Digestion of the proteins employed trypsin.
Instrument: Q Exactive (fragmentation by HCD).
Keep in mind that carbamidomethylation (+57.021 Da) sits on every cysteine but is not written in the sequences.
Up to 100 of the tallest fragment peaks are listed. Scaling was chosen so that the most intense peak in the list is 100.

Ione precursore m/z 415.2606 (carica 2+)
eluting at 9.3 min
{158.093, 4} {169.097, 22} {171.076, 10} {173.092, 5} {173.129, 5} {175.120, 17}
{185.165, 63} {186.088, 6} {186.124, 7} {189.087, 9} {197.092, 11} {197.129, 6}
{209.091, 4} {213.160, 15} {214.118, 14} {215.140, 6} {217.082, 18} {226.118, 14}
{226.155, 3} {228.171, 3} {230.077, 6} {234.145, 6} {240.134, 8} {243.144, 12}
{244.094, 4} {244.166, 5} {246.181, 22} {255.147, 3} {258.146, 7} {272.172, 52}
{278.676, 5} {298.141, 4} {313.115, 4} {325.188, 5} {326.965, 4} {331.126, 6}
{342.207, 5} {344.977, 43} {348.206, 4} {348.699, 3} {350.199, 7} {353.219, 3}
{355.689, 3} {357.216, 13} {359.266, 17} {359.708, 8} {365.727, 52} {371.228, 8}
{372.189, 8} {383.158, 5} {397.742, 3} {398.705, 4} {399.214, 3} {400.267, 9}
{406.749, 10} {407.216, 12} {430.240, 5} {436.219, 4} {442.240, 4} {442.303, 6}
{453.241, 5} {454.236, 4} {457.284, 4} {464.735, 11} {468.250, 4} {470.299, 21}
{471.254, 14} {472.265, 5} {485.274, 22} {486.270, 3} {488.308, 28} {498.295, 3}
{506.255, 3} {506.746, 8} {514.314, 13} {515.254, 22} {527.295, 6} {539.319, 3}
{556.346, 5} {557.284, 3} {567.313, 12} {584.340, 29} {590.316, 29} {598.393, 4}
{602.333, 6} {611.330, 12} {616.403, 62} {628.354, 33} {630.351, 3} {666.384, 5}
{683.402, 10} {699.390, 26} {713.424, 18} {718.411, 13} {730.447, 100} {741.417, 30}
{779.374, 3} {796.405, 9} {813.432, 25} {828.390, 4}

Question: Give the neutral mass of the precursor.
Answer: A neutral mass of 828.507 Da follows from (m/z − 1.00728) × 2.

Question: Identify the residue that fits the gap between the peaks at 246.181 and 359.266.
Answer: The two peaks differ by 113.085; this matches leucine or isoleucine (L/I), residue mass 113.084.

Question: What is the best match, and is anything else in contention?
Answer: VNKEIVK [99%]

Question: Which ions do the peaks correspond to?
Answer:
a2	186.124
b2-NH3	197.092
b2	214.118
y2-H2O	228.171
y2	246.181
b3-NH3	325.188
internal KEI-H2O	353.219
y6-NH3^2	357.216
y3	359.266
y6^2	365.727
internal KEI	371.228
internal NKE	372.189
parent-NH3^2	406.749
b4-H2O	453.241
y4-H2O	470.299
b4	471.254
internal NKEI	485.274
y4	488.308
a5	556.346
b5-NH3	567.313
b5	584.340
y5-H2O	598.393
y5	616.403
b6-NH3	666.384
b6	683.402
y6-NH3	713.424
y6	730.447

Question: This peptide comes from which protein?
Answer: glutamate synthase (ferredoxin) (LOC104241431, A0A1U7Y601, Nicotiana sylvestris), residues 1540 to 1546; number of other genes with the same peptide: 5.

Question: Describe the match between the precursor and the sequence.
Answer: m/z (calc) = 415.2607; error = -0.3 ppm.

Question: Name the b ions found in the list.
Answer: b2, b4, b5 and b6.

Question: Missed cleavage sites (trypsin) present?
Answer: The chain stayed uncut after K3, which makes 1.